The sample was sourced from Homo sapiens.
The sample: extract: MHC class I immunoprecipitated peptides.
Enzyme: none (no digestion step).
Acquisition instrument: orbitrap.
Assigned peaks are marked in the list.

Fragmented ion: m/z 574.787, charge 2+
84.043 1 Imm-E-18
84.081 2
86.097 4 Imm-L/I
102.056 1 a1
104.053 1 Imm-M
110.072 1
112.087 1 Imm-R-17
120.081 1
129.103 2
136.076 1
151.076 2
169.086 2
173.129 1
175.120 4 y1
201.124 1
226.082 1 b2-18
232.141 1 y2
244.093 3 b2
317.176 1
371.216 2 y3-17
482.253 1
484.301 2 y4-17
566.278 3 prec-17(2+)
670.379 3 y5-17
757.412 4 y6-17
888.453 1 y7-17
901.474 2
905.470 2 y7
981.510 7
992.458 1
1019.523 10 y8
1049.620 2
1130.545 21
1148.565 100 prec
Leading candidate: ENMSWIRGR
Probability correct: 99%
Elemental formula: C48H77N17O14S
Share of listed intensity explained: 75%
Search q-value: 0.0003
Taxon: Homo sapiens
Order taken from the database: M3-R7